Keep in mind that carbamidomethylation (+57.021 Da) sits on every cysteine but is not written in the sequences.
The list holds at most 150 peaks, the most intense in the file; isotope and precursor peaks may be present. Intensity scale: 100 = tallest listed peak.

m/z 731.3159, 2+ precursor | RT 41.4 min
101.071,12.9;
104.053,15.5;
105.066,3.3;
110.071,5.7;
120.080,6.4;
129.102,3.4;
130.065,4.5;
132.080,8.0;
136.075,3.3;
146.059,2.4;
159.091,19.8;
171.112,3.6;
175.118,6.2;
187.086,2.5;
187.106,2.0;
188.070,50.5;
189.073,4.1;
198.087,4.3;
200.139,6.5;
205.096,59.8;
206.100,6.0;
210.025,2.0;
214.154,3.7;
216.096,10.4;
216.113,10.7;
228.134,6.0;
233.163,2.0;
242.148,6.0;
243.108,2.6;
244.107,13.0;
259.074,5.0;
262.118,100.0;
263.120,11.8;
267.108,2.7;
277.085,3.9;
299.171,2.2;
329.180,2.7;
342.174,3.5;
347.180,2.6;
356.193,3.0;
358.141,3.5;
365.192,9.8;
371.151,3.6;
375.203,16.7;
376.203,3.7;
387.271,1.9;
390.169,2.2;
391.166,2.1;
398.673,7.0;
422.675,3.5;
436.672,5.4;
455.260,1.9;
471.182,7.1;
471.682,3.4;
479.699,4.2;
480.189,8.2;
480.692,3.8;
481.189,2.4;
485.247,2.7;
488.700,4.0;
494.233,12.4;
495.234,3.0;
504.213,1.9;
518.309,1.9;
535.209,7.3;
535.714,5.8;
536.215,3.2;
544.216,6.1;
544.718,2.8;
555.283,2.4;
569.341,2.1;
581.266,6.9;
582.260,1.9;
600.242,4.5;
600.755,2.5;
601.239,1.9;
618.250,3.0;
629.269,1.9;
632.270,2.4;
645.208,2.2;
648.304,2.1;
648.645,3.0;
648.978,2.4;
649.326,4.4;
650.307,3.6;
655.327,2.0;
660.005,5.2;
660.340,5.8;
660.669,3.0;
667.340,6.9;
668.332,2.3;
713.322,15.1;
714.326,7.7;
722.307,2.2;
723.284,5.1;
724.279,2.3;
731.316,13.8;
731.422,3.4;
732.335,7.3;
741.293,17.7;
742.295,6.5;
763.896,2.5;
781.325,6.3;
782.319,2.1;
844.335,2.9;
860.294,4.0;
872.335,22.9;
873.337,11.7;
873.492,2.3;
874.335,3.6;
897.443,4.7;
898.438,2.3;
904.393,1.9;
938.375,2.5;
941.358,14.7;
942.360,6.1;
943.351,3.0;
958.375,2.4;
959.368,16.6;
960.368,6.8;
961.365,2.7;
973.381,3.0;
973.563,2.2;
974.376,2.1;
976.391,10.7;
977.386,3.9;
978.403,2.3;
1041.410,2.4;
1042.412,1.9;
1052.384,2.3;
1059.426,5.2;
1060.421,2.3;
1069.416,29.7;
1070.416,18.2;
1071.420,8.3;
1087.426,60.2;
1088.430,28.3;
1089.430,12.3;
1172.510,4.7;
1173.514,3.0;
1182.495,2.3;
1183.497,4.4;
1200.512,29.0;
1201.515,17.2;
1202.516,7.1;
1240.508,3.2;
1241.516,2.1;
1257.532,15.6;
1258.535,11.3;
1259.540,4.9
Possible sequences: {"NIHESCMSQIGW": "99%"}
Modified residues: only the fixed ones
Chemical formula: C61H92N18O20S2
Precursor error: -0.3 ppm
Bonds covered: 10 of 11
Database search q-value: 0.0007
Species: Homo sapiens
Precursor neutral mass: 1460.617 Da
Order not fixed by the main ion series: N1-I2
Assignments:
- 101.071: immonium Q
- 104.053: immonium M
- 110.071: immonium H
- 159.091: immonium W
- 171.112: int IG
- 187.086: y1-H2O+
- 198.087: int SQ-H2O
- 200.139: a2+
- 205.096: y1+
- 206.100: y1+ iso1
- 214.154: int QI-CO
- 216.096: int SQ
- 228.134: b2+
- 242.148: int QI
- 244.107: y2-H2O+
- 262.118: y2+
- 263.120: y2+ iso1
- 267.108: int HE
- 299.171: int QIG
- 329.180: int SQI
- 347.180: b3-H2O+
- 365.192: b3+
- 371.151: b6++
- 375.203: y3+
- 376.203: y3+ iso1
- 436.672: b7++
- 471.182: b8-H2O++
- 471.682: b8-H2O++ iso1
- 480.189: b8++
- 480.692: b8++ iso1
- 481.189: b8++ iso2
- 485.247: y4-H2O+
- 494.233: b4+
- 495.234: b4+ iso1
- 535.209: b9-H2O++
- 535.714: b9-H2O++ iso1
- 536.215: b9-H2O++ iso2
- 544.216: b9++
- 544.718: b9++ iso1
- 581.266: b5+
- 600.755: b10++
- 629.269: b11++
- 722.307: precursor-H2O++
- 723.284: b6-H2O+
- 731.316: precursor++
- 741.293: b6+
- 742.295: b6+ iso1
- 872.335: b7+
- 873.337: b7+ iso1
- 874.335: b7+ iso2
- 941.358: b8-H2O+
- 942.360: b8-H2O+ iso1
- 959.368: b8+
- 960.368: b8+ iso1
- 961.365: b8+ iso2
- 1059.426: a9+
- 1060.421: a9+ iso1
- 1069.416: b9-H2O+
- 1070.416: b9-H2O+ iso1
- 1071.420: b9-H2O+ iso2
- 1087.426: b9+
- 1088.430: b9+ iso1
- 1089.430: b9+ iso2
- 1172.510: a10+
- 1173.514: a10+ iso1
- 1182.495: b10-H2O+
- 1200.512: b10+
- 1201.515: b10+ iso1
- 1202.516: b10+ iso2
- 1240.508: b11-NH3+
- 1241.516: b11-NH3+ iso1
- 1257.532: b11+
- 1258.535: b11+ iso1
- 1259.540: b11+ iso2

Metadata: Biological source: Homo sapiens. Recorded for this sample: strain: HEK293T; material: immunoprecipitated Flag-tagged G6PD (gel band); extract: anti-Flag immunoprecipitation, in-gel tryptic digest. Protein digestion was performed with trypsin. Measured on Q Exactive (HCD).